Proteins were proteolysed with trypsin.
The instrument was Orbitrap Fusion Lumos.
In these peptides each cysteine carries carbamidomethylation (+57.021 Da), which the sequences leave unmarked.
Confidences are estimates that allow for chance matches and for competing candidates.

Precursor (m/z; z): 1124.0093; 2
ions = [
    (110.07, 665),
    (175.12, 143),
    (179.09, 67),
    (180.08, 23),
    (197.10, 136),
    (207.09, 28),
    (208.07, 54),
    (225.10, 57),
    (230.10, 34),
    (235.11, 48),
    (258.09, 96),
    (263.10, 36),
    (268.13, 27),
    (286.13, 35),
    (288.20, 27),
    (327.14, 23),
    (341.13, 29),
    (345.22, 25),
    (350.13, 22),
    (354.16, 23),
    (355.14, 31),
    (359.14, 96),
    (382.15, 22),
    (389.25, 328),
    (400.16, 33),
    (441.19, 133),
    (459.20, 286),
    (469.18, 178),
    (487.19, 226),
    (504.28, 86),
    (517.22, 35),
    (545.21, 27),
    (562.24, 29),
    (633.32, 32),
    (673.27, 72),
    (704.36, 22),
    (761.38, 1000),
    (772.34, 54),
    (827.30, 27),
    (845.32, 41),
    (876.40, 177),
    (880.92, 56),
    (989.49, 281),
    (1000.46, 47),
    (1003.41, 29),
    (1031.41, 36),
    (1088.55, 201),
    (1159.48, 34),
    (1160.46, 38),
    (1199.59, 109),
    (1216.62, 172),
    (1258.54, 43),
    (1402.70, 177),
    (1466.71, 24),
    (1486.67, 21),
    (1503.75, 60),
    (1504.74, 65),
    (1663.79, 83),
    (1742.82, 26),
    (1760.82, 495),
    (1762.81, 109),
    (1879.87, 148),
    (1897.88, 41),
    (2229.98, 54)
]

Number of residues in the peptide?
19 residues.

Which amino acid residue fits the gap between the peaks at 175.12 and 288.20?
The residue matching the gap of 113.08 is leucine or isoleucine (L/I), residue mass 113.08.

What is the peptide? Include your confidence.
DFSHPCTWQVLDGAEDTLR
Estimated confidence: 0.99
Other contenders: none close

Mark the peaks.
110.07 is Imm-H; 175.12 is y1; 197.10 is internal SH-CO; 207.09 is internal SH-H2O; 225.10 is internal SH; 230.10 is internal PC-CO; 235.11 is a2; 258.09 is internal PC; 263.10 is b2; 288.20 is y2; 341.13 is internal PCT-H2O; 350.13 is b3; 359.14 is internal PCT; 389.25 is y3; 459.20 is a4; 469.18 is b4-H2O; 487.19 is b4; 504.28 is y4; 545.21 is internal PCTW; 633.32 is y5; 673.27 is internal PCTWQ; 704.36 is y6; 761.38 is y7; 772.34 is b13++; 845.32 is b7; 876.40 is y8; 880.92 is y15++; 989.49 is y9; 1003.41 is a8; 1031.41 is b8; 1088.55 is y10; 1159.48 is b9; 1199.59 is y11-NH3; 1216.62 is y11; 1258.54 is b10; 1402.70 is y12; 1503.75 is y13; 1663.79 is y14; 1742.82 is y15-H2O; 1760.82 is y15; 1879.87 is y16-H2O; 1897.88 is y16